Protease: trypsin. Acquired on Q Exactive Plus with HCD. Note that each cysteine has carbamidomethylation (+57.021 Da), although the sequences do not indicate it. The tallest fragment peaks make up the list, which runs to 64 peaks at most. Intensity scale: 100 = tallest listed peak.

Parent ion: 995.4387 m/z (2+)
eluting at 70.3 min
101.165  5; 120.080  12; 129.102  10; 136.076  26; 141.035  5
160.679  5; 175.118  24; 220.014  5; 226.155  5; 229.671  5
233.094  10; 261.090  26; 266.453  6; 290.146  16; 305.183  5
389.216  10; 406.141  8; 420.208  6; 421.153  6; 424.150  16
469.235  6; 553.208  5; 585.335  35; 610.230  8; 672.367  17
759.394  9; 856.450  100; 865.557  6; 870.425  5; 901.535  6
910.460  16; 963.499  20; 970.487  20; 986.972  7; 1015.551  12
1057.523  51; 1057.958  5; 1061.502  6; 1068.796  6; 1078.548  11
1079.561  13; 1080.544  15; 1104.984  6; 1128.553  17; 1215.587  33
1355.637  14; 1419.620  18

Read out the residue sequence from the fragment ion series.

The 2+ precursor ion, m/z 995.4387, has neutral mass 1988.863 Da.

Reading from the C-terminal end, the y series starts at water plus a proton (19.018):
y1 175.118: +156.100 = R
y2 290.146: +115.028 = D
y3 389.216: +99.070 = V
y5 585.335: +196.119 = a gap that could be P + V
y6 672.367: +87.032 = S
y7 759.394: +87.027 = S
y8 856.450: +97.056 = P
y9 970.487: +114.037 = N
y10 1057.523: +87.036 = S
y11 1128.553: +71.030 = A
y12 1215.587: +87.034 = S
Step from the last y ion to MH+: 774.28 = a gap of unknown composition

b ions read from the N-terminal end; the starting point is a proton (1.007):
b2 261.090: +260.083 = a gap that could be E + M
b3 424.150: +163.060 = Y

b 424.150 plus y 1215.587 differs from the neutral mass plus two protons by 351.14 = a gap of unknown composition

Combined: [260.083 Da]Y[351.14 Da]SASNPSS[196.119 Da]VDR. These steps give only the mass of each gap.

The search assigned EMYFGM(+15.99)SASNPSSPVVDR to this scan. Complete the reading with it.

260.083 Da is EM, whose residues add up to 260.083.
351.14 Da is FGM(+15.99), whose residues add up to 351.125.
196.119 Da is PV, whose residues add up to 196.121.
Whole peptide: calculated 1988.861 Da, measured 1988.863.

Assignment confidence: near certain
Ions assigned: 120.08 imm F; 136.08 imm Y; 175.12 y1; 233.09 a2; 261.09 b2; 290.15 y2; 389.22 y3; 406.14 b3-H2O; 424.15 b3; 553.21 b4-H2O; 585.34 y5; 610.23 b5-H2O; 672.37 y6; 759.39 y7; 856.45 y8; 970.49 y9; 1057.52 y10; 1128.55 y11; 1215.59 y12